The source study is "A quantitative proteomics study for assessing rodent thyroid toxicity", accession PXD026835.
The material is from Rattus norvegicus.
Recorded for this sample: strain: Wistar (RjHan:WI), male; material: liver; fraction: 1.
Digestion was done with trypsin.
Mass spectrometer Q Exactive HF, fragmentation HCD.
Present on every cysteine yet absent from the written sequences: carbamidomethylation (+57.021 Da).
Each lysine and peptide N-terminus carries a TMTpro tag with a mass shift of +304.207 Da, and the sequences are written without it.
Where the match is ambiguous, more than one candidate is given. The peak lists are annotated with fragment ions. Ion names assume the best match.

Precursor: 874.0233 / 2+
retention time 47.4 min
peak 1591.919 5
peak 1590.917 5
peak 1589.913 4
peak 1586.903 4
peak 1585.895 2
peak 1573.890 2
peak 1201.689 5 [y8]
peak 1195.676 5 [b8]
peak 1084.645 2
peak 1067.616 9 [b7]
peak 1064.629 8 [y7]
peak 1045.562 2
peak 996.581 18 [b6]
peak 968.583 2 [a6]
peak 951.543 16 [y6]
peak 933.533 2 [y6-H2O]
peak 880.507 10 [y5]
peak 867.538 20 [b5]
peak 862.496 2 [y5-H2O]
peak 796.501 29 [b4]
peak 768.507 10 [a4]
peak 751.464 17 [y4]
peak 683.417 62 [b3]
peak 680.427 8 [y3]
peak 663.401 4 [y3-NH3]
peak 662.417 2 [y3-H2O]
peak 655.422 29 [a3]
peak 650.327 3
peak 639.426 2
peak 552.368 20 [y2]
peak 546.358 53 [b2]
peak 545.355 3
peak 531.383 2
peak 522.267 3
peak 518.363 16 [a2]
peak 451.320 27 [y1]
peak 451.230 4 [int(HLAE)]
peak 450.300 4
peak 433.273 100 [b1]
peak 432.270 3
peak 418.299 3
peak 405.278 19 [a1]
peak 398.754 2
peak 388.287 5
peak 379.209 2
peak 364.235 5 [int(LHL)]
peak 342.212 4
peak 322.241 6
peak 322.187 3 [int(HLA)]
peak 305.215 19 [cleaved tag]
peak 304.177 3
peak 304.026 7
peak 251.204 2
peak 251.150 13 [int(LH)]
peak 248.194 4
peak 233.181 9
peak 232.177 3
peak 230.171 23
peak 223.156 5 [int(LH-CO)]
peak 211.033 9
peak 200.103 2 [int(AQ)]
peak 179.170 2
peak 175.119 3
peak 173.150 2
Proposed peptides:
1) QLHLAEAQTK (prob. 99%)
Elemental formula: C65[13C]14H133N17[15N]4O22 | Monoisotopic mass: 1746.0285 Da | Precursor mass error: +2.0 ppm | Explained intensity: 80% | Backbone bonds with an ion: 9 of 9 | Order taken from the database: none